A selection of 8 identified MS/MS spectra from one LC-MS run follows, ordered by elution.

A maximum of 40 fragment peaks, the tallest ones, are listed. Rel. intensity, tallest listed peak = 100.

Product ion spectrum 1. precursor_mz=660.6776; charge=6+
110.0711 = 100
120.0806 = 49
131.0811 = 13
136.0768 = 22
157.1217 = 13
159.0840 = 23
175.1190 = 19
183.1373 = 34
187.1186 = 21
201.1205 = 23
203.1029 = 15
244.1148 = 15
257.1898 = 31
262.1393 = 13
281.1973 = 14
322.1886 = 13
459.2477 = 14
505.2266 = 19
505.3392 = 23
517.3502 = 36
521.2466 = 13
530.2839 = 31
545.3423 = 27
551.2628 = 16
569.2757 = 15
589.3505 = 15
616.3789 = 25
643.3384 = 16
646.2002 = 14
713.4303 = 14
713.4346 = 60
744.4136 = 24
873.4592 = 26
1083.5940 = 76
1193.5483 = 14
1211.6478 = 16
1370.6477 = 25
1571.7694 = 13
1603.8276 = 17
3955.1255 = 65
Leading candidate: LSALSGHPVIWVATHDSIGLGEDGPTHQPIETLAHFR
Confidence in the match: good
Other possibilities: none
Matched intensity: 40%
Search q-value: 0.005
Order not fixed by the main ion series: L1-S2, A3-D23, G24-H27, P29-I30, T32-L33
Matched peaks:
110.0711 = 100 (imm H)
120.0806 = 49 (imm F)
131.0811 = 13 (unknown)
136.0768 = 22 (unknown)
157.1217 = 13 (unknown)
159.0840 = 23 (unknown)
175.1190 = 19 (y1)
183.1373 = 34 (unknown)
187.1186 = 21 (unknown)
201.1205 = 23 (b2)
203.1029 = 15 (unknown)
244.1148 = 15 (unknown)
257.1898 = 31 (unknown)
262.1393 = 13 (unknown)
281.1973 = 14 (unknown)
322.1886 = 13 (y2)
459.2477 = 14 (y3)
505.2266 = 19 (unknown)
505.3392 = 23 (unknown)
517.3502 = 36 (unknown)
521.2466 = 13 (unknown)
530.2839 = 31 (y4)
545.3423 = 27 (unknown)
551.2628 = 16 (unknown)
569.2757 = 15 (unknown)
589.3505 = 15 (unknown)
616.3789 = 25 (unknown)
643.3384 = 16 (unknown)
646.2002 = 14 (unknown)
713.4303 = 14 (unknown)
713.4346 = 60 (unknown)
744.4136 = 24 (y6)
873.4592 = 26 (y7)
1083.5940 = 76 (y9)
1193.5483 = 14 (unknown)
1211.6478 = 16 (y10)
1370.6477 = 25 (unknown)
1571.7694 = 13 (unknown)
1603.8276 = 17 (y14)
3955.1255 = 65 (unknown)

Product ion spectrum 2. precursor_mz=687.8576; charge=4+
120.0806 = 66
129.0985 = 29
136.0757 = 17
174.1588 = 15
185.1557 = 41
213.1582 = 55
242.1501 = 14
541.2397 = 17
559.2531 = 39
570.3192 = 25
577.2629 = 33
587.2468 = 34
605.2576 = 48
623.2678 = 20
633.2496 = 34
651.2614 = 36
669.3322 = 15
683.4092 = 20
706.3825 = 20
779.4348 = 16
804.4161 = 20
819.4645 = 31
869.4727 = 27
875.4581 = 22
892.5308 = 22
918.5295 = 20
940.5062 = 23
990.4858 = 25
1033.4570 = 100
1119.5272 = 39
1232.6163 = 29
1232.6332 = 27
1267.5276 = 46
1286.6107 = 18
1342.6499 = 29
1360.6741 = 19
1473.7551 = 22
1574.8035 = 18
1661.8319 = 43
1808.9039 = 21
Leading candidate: AKVEAALADAFSTLQIEDASADDLRK
Confidence in the match: firm
Other possibilities: none
Matched intensity: 38%
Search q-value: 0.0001
Order not fixed by the main ion series: A1-A6, A8-D9, S20-K26
Matched peaks:
120.0806 = 66 (imm F)
129.0985 = 29 (unknown)
136.0757 = 17 (unknown)
174.1588 = 15 (unknown)
185.1557 = 41 (unknown)
213.1582 = 55 (unknown)
242.1501 = 14 (unknown)
541.2397 = 17 (unknown)
559.2531 = 39 (unknown)
570.3192 = 25 (b6)
577.2629 = 33 (unknown)
587.2468 = 34 (unknown)
605.2576 = 48 (unknown)
623.2678 = 20 (unknown)
633.2496 = 34 (unknown)
651.2614 = 36 (unknown)
669.3322 = 15 (unknown)
683.4092 = 20 (b7)
706.3825 = 20 (unknown)
779.4348 = 16 (unknown)
804.4161 = 20 (y7)
819.4645 = 31 (unknown)
869.4727 = 27 (b9)
875.4581 = 22 (y8)
892.5308 = 22 (unknown)
918.5295 = 20 (unknown)
940.5062 = 23 (b10)
990.4858 = 25 (y9)
1033.4570 = 100 (unknown)
1119.5272 = 39 (y10)
1232.6163 = 29 (y11)
1232.6332 = 27 (unknown)
1267.5276 = 46 (unknown)
1286.6107 = 18 (unknown)
1342.6499 = 29 (y12-H2O)
1360.6741 = 19 (y12)
1473.7551 = 22 (y13)
1574.8035 = 18 (y14)
1661.8319 = 43 (y15)
1808.9039 = 21 (y16)

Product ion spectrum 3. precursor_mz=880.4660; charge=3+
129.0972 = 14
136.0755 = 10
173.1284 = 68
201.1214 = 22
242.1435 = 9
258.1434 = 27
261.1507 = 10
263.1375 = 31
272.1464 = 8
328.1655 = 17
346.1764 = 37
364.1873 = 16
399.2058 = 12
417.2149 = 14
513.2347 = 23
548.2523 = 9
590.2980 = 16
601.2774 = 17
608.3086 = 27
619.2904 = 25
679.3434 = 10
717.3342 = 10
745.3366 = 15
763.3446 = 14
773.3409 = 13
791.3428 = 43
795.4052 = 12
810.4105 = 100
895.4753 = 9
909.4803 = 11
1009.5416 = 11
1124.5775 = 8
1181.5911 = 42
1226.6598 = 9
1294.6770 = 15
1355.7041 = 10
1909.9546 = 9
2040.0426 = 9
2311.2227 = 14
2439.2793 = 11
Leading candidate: SLGASALLQVYNQIGNTVPTVHDNK
Confidence in the match: good
Other possibilities: none
Matched intensity: 52%
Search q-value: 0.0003
Order not fixed by the main ion series: S1-L2, S5-L7, L8-Q13, N16-T17, P19-V21, H22-D23, N24-K25
Matched peaks:
129.0972 = 14 (unknown)
136.0755 = 10 (imm Y)
173.1284 = 68 (a2)
201.1214 = 22 (b2)
242.1435 = 9 (unknown)
258.1434 = 27 (b3)
261.1507 = 10 (y2)
263.1375 = 31 (VY internal)
272.1464 = 8 (unknown)
328.1655 = 17 (unknown)
346.1764 = 37 (unknown)
364.1873 = 16 (unknown)
399.2058 = 12 (unknown)
417.2149 = 14 (unknown)
513.2347 = 23 (y4)
548.2523 = 9 (unknown)
590.2980 = 16 (unknown)
601.2774 = 17 (unknown)
608.3086 = 27 (unknown)
619.2904 = 25 (unknown)
679.3434 = 10 (unknown)
717.3342 = 10 (unknown)
745.3366 = 15 (unknown)
763.3446 = 14 (unknown)
773.3409 = 13 (unknown)
791.3428 = 43 (unknown)
795.4052 = 12 (unknown)
810.4105 = 100 (y7)
895.4753 = 9 (unknown)
909.4803 = 11 (y8)
1009.5416 = 11 (unknown)
1124.5775 = 8 (y10)
1181.5911 = 42 (y11)
1226.6598 = 9 (unknown)
1294.6770 = 15 (y12)
1355.7041 = 10 (unknown)
1909.9546 = 9 (y17-NH3)
2040.0426 = 9 (y18)
2311.2227 = 14 (y21)
2439.2793 = 11 (y23)

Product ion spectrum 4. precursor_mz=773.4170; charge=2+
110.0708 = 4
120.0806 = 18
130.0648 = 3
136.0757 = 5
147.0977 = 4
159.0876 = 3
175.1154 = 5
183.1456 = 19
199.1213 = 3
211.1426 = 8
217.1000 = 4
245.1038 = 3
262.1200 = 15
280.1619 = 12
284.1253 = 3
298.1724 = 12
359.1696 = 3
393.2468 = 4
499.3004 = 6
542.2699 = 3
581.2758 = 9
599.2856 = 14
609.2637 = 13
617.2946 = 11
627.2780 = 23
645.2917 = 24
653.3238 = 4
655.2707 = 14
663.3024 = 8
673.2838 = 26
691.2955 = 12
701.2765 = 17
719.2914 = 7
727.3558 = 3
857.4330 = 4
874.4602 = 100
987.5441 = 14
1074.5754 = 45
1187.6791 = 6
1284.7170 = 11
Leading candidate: FNPISLPMFPGGIR
Confidence in the match: good
Other possibilities: none
Matched intensity: 45%
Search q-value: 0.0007
Order not fixed by the main ion series: F1-N2, P7-F9, P10-R14
Matched peaks:
110.0708 = 4 (unknown)
120.0806 = 18 (imm F)
130.0648 = 3 (unknown)
136.0757 = 5 (unknown)
147.0977 = 4 (unknown)
159.0876 = 3 (unknown)
175.1154 = 5 (unknown)
183.1456 = 19 (unknown)
199.1213 = 3 (unknown)
211.1426 = 8 (PI internal)
217.1000 = 4 (unknown)
245.1038 = 3 (unknown)
262.1200 = 15 (b2)
280.1619 = 12 (unknown)
284.1253 = 3 (unknown)
298.1724 = 12 (unknown)
359.1696 = 3 (b3)
393.2468 = 4 (unknown)
499.3004 = 6 (y5)
542.2699 = 3 (b5-NH3)
581.2758 = 9 (unknown)
599.2856 = 14 (unknown)
609.2637 = 13 (unknown)
617.2946 = 11 (unknown)
627.2780 = 23 (unknown)
645.2917 = 24 (unknown)
653.3238 = 4 (unknown)
655.2707 = 14 (unknown)
663.3024 = 8 (unknown)
673.2838 = 26 (unknown)
691.2955 = 12 (unknown)
701.2765 = 17 (unknown)
719.2914 = 7 (unknown)
727.3558 = 3 (unknown)
857.4330 = 4 (y8-NH3)
874.4602 = 100 (y8)
987.5441 = 14 (y9)
1074.5754 = 45 (y10)
1187.6791 = 6 (unknown)
1284.7170 = 11 (y12)

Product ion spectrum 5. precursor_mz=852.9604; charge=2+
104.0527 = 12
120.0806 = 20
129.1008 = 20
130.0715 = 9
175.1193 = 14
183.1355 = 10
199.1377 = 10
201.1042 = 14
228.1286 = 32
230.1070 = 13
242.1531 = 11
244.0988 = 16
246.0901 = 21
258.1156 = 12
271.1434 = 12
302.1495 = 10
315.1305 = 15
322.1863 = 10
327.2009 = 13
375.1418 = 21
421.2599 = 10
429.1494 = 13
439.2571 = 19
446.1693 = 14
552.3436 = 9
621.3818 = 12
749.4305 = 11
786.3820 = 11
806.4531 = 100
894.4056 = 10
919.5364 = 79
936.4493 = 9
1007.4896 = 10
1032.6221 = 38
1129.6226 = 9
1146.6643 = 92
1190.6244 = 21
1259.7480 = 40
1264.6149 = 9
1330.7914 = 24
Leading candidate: MNEALNLLGQSIVFR
Confidence in the match: firm
Other possibilities: none
Matched intensity: 61%
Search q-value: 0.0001
Order not fixed by the main ion series: M1-N2, Q10-I12
Matched peaks:
104.0527 = 12 (imm M)
120.0806 = 20 (imm F)
129.1008 = 20 (unknown)
130.0715 = 9 (unknown)
175.1193 = 14 (y1)
183.1355 = 10 (unknown)
199.1377 = 10 (unknown)
201.1042 = 14 (unknown)
228.1286 = 32 (unknown)
230.1070 = 13 (unknown)
242.1531 = 11 (unknown)
244.0988 = 16 (unknown)
246.0901 = 21 (b2)
258.1156 = 12 (unknown)
271.1434 = 12 (unknown)
302.1495 = 10 (unknown)
315.1305 = 15 (NEA internal)
322.1863 = 10 (y2)
327.2009 = 13 (unknown)
375.1418 = 21 (unknown)
421.2599 = 10 (y3)
429.1494 = 13 (unknown)
439.2571 = 19 (unknown)
446.1693 = 14 (b4)
552.3436 = 9 (unknown)
621.3818 = 12 (unknown)
749.4305 = 11 (y6)
786.3820 = 11 (b7)
806.4531 = 100 (y7)
894.4056 = 10 (unknown)
919.5364 = 79 (y8)
936.4493 = 9 (unknown)
1007.4896 = 10 (unknown)
1032.6221 = 38 (y9)
1129.6226 = 9 (unknown)
1146.6643 = 92 (y10)
1190.6244 = 21 (unknown)
1259.7480 = 40 (y11)
1264.6149 = 9 (unknown)
1330.7914 = 24 (y12)

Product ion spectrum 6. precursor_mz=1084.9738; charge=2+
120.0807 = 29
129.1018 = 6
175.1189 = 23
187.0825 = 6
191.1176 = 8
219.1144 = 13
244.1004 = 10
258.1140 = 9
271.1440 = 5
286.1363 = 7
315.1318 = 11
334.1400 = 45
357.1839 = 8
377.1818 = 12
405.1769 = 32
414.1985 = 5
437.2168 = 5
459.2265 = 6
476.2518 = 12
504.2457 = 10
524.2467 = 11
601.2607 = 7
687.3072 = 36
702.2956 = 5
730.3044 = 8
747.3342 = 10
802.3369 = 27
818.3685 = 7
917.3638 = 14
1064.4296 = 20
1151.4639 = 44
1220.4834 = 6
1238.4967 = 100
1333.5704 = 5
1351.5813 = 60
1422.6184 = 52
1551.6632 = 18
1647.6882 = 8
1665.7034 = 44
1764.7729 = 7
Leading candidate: FADAVNEALSSFDDYSFDR
Confidence in the match: firm
Other possibilities: none
Matched intensity: 92%
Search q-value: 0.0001
Order not fixed by the main ion series: F1-A2, F17-D18
Matched peaks:
120.0807 = 29 (imm F)
129.1018 = 6 (unknown)
175.1189 = 23 (y1)
187.0825 = 6 (unknown)
191.1176 = 8 (a2)
219.1144 = 13 (b2)
244.1004 = 10 (unknown)
258.1140 = 9 (unknown)
271.1440 = 5 (unknown)
286.1363 = 7 (unknown)
315.1318 = 11 (NEA internal)
334.1400 = 45 (b3)
357.1839 = 8 (unknown)
377.1818 = 12 (a4)
405.1769 = 32 (b4)
414.1985 = 5 (AVNE internal)
437.2168 = 5 (y3)
459.2265 = 6 (unknown)
476.2518 = 12 (a5)
504.2457 = 10 (b5)
524.2467 = 11 (y4)
601.2607 = 7 (b6-NH3)
687.3072 = 36 (y5)
702.2956 = 5 (unknown)
730.3044 = 8 (b7-NH3)
747.3342 = 10 (b7)
802.3369 = 27 (y6)
818.3685 = 7 (b8)
917.3638 = 14 (y7)
1064.4296 = 20 (y8)
1151.4639 = 44 (y9)
1220.4834 = 6 (y10-H2O)
1238.4967 = 100 (y10)
1333.5704 = 5 (y11-H2O)
1351.5813 = 60 (y11)
1422.6184 = 52 (y12)
1551.6632 = 18 (y13)
1647.6882 = 8 (y14-H2O)
1665.7034 = 44 (y14)
1764.7729 = 7 (y15)

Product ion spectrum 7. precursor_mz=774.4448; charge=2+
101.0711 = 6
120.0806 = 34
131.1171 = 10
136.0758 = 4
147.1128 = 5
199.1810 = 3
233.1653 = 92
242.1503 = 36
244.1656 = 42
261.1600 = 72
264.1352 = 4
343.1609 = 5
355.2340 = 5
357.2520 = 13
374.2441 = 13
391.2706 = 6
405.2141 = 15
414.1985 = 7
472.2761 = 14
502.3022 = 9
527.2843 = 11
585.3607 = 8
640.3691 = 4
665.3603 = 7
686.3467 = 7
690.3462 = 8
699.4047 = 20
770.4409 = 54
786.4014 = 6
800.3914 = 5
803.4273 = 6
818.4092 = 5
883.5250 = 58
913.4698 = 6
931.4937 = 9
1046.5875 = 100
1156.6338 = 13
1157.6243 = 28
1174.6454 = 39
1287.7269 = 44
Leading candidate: FILQYLANIDLPK
Confidence in the match: firm
Other possibilities: none
Matched intensity: 89%
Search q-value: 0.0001
Order not fixed by the main ion series: F1-I2
Matched peaks:
101.0711 = 6 (imm Q)
120.0806 = 34 (imm F)
131.1171 = 10 (unknown)
136.0758 = 4 (imm Y)
147.1128 = 5 (y1)
199.1810 = 3 (unknown)
233.1653 = 92 (a2)
242.1503 = 36 (LQ internal)
244.1656 = 42 (y2)
261.1600 = 72 (b2)
264.1352 = 4 (unknown)
343.1609 = 5 (NID internal)
355.2340 = 5 (ILQ internal)
357.2520 = 13 (y3)
374.2441 = 13 (b3)
391.2706 = 6 (unknown)
405.2141 = 15 (LQY internal)
414.1985 = 7 (ANID internal)
472.2761 = 14 (y4)
502.3022 = 9 (b4)
527.2843 = 11 (unknown)
585.3607 = 8 (y5)
640.3691 = 4 (unknown)
665.3603 = 7 (b5)
686.3467 = 7 (unknown)
690.3462 = 8 (unknown)
699.4047 = 20 (y6)
770.4409 = 54 (y7)
786.4014 = 6 (unknown)
800.3914 = 5 (unknown)
803.4273 = 6 (unknown)
818.4092 = 5 (unknown)
883.5250 = 58 (y8)
913.4698 = 6 (unknown)
931.4937 = 9 (unknown)
1046.5875 = 100 (y9)
1156.6338 = 13 (y10-H2O)
1157.6243 = 28 (y10-NH3)
1174.6454 = 39 (y10)
1287.7269 = 44 (y11)

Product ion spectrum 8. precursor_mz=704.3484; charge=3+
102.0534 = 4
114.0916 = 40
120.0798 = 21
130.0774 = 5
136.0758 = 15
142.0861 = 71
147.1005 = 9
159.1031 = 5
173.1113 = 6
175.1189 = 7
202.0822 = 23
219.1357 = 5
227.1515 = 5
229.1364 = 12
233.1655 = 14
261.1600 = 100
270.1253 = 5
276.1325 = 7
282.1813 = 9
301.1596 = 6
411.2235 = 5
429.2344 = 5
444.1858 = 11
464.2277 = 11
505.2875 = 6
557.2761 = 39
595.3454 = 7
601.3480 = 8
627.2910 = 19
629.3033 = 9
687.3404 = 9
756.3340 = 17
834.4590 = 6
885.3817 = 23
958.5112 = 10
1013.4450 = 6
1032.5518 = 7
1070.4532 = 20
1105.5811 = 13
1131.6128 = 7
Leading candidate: VSILDILDTAGQEEYSAMR
Confidence in the match: good
Other possibilities: none
Matched intensity: 22%
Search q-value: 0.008
Order not fixed by the main ion series: V1-A10, G11-Q12, S16-M18
Matched peaks:
102.0534 = 4 (imm E)
114.0916 = 40 (unknown)
120.0798 = 21 (unknown)
130.0774 = 5 (unknown)
136.0758 = 15 (imm Y)
142.0861 = 71 (unknown)
147.1005 = 9 (unknown)
159.1031 = 5 (unknown)
173.1113 = 6 (unknown)
175.1189 = 7 (y1)
202.0822 = 23 (unknown)
219.1357 = 5 (unknown)
227.1515 = 5 (unknown)
229.1364 = 12 (unknown)
233.1655 = 14 (unknown)
261.1600 = 100 (unknown)
270.1253 = 5 (unknown)
276.1325 = 7 (unknown)
282.1813 = 9 (b3-H2O)
301.1596 = 6 (unknown)
411.2235 = 5 (unknown)
429.2344 = 5 (SILD internal)
444.1858 = 11 (unknown)
464.2277 = 11 (y4)
505.2875 = 6 (unknown)
557.2761 = 39 (unknown)
595.3454 = 7 (unknown)
601.3480 = 8 (unknown)
627.2910 = 19 (y5)
629.3033 = 9 (unknown)
687.3404 = 9 (unknown)
756.3340 = 17 (y6)
834.4590 = 6 (unknown)
885.3817 = 23 (y7)
958.5112 = 10 (unknown)
1013.4450 = 6 (unknown)
1032.5518 = 7 (unknown)
1070.4532 = 20 (y9)
1105.5811 = 13 (unknown)
1131.6128 = 7 (unknown)

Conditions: Digestion protease: trypsin.